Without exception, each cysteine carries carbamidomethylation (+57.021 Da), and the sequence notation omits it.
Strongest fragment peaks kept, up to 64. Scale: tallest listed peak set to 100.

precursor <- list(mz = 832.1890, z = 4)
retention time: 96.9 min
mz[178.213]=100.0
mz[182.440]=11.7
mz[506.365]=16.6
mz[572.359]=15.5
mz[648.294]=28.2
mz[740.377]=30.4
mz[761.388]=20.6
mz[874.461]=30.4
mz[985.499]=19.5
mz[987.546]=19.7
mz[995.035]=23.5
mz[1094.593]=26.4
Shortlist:
1. LASHSMLPSDVSILYHMK(gg)TLLLLQDTER | 60%
2. something unlisted | 40%
Neutral mass: 3324.727 Da
Explained peaks: 648.294 is y5, 874.461 is y7, 987.546 is y8, 1094.593 is y17^2+, 740.377 is b7

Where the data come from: The sample analysed here came from Homo sapiens. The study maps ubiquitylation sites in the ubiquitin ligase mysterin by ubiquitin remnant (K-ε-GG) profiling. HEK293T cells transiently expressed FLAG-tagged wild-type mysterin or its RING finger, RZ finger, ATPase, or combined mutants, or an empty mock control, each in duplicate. Experimental condition: strain: HEK293T; material: cells; genotype: mysterin RING finger and RZ finger mutant (H4014N/H4509A) overexpression; extract: K-ε-GG ubiquitin remnant peptide enrichment. Enzyme used for proteolysis: trypsin. Which instrument and fragmentation? Orbitrap Fusion Lumos and HCD.